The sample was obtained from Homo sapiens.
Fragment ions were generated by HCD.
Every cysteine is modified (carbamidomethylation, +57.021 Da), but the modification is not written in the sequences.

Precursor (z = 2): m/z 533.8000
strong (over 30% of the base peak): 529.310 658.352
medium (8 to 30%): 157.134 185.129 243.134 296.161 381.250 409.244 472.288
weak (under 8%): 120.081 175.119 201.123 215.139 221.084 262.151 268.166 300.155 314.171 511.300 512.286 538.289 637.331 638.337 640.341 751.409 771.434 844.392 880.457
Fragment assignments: y1+ (175.119), y2+ (262.151), y4+ (472.288), y5+ (529.310), y6+ (658.352), y7+ (771.434), b3+ (296.161), b4+ (409.244), b5+ (538.289), y5-H2O+ (511.300), y5-NH3+ (512.286), y6-H2O+ (640.341), a3+ (268.166), a4+ (381.250), LA-CO internal (157.134), LA internal (185.129), LS internal (201.123), LE-CO internal (215.139), LE internal (243.134), LEG internal (300.155), ALE internal (314.171)
Rank 1: (-17.03)-QLALEGPLSR
Conf.: 99%
PTMs: cyclisation to pyroglutamate on the N-terminus | Monoisotopic mass: 1065.5819 Da | Cleavages seen: 6 of 9 | Protein match: LLGL scribble cell polarity complex component 2 (LLGL2, Q6P1M3) | Organism: Homo sapiens | Stretches of unproven order: Q1-A3, P7-L8